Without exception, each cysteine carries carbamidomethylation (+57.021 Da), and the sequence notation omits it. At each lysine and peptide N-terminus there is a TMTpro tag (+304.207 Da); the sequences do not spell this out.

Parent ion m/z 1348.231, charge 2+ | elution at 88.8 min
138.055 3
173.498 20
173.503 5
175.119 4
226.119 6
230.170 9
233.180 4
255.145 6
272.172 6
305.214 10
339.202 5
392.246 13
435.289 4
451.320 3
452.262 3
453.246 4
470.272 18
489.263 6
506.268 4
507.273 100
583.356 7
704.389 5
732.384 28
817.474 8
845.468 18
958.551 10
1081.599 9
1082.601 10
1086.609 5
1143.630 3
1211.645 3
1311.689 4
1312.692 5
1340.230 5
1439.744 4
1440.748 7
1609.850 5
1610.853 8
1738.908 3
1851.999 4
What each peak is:
175.119  y1
226.119  internal PQ
255.145  y2-NH3
272.172  y2
305.214  whole tag
339.202  internal PQI
392.246  b1
452.262  y4-H2O
453.246  y4-NH3
470.272  y4
489.263  b2-H2O
507.273  b2
583.356  y5
704.389  a4
732.384  b4
817.474  a5
845.468  b5
958.551  b6
1081.599  y11
1082.601  y11 iso1
1086.609  b7
1143.630  b8
1311.689  y13
1312.692  y13 iso1
1439.744  y15
1609.850  y17
1610.853  y17 iso1
Sequence: SDPQILQGLGATEGPGTSVLPTPR 99%
Formula: C111[13C]7H196N30[15N]2O39 | Matched intensity: 81% | Order not shown by the fragments: P3-Q4, G10-A11, T12-E13, G14-V19, P21-T22

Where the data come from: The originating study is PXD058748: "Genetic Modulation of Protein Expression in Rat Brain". Source species: Rattus norvegicus. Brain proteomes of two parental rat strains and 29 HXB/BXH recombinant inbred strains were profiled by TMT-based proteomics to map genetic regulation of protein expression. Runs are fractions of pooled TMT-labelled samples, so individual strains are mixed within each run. The sample: material: whole brain. For digestion, trypsin was used. The instrument in this experiment was Orbitrap Fusion; ions were fragmented by HCD.